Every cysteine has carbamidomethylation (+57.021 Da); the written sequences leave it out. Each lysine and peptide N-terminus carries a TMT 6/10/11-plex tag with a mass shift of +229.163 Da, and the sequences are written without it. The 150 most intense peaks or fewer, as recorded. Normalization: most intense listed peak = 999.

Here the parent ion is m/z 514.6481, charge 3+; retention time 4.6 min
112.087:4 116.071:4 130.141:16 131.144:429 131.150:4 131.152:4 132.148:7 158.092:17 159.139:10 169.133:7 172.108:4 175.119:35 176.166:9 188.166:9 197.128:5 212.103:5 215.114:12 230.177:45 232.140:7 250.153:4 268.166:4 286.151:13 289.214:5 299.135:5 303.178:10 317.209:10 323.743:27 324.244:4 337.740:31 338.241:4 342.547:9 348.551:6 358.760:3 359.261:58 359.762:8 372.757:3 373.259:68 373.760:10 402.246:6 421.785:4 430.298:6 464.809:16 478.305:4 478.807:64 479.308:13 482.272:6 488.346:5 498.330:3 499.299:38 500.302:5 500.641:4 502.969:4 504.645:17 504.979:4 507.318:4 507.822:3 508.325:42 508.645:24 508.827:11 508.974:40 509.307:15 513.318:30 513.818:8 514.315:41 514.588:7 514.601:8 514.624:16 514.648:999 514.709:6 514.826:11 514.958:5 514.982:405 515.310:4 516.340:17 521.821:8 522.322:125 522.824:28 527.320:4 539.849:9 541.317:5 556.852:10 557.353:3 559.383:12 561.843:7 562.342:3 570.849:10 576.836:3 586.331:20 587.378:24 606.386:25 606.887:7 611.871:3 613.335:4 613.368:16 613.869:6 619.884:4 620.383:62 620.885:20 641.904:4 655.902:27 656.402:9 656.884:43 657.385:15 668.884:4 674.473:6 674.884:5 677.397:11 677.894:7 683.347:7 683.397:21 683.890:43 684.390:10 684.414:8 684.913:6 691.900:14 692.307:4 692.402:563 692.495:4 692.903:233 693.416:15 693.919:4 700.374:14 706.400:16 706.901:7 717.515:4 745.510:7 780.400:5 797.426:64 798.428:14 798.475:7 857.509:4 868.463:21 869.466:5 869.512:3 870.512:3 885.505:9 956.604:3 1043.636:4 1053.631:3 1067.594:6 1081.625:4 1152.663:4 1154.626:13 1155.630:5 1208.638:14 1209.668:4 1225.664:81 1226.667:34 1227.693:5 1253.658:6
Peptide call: SKAPNSPVAGR
Match probability: 0.99
Lower-ranked matches: nothing close
PTMs: only the fixed ones
Elemental formula: C61[13C]8H118N18[15N]2O19
Monoisotopic mass: 1540.9091 Da
Precursor mass error: +8.6 ppm
Bonds covered: 10 of 10
Species: Escherichia coli
Precursor neutral mass: 1540.922 Da
Stretches of unproven order: none
Assigned peaks: imm R-NH3 112.09, tag reporter 130.14, tag reporter 131.14, tag reporter 131.15, tag reporter+i 132.15, y1-NH3 158.09, y1 175.12, y2-NH3 215.11, y2 232.14, y5²⁺ 250.15, internal PVA 268.17, y3-NH3 286.15, a1 289.21, internal PNS 299.14, y3 303.18, b1 317.21, b2²⁺ 337.74, b2²⁺+i 338.24, b3²⁺ 373.26, b3²⁺+i 373.76, y4 402.25, b4²⁺ 421.79, b5²⁺ 478.81, b5²⁺+i 479.31, y5-NH3 482.27, y5 499.30, y5+i 500.30, precursor-H2O³⁺ 508.65, precursor-NH3³⁺ 508.97, precursor-NH3³⁺+i 509.31, precursor³⁺ 514.65, b6²⁺ 522.32, b6²⁺+i 522.82, b7-H2O²⁺ 561.84, b7-H2O²⁺+i 562.34, b7²⁺ 570.85, y6 586.33, b8-NH3²⁺ 611.87, y10²⁺ 613.37, y10²⁺+i 613.87, b8²⁺ 620.38, b8²⁺+i 620.89, b9²⁺ 655.90, b9²⁺+i 656.40, b2 674.47, y7-NH3 683.35, b10²⁺ 684.41, b10²⁺+i 684.91, y7 700.37, a3 717.52, b3 745.51, y8-NH3 780.40, y8 797.43, y8+i 798.43, y9 868.46, y9+i 869.47, b5 956.60, b6 1043.64

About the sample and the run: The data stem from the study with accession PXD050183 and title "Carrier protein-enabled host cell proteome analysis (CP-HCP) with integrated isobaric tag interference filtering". The sample originates from Escherichia coli. Conditions of this sample: strain: DH5-alpha; material: cell lysate digest; medium: LB broth. The proteins underwent trypsin digestion. Fragment spectra were generated by HCD and measured on Orbitrap Fusion.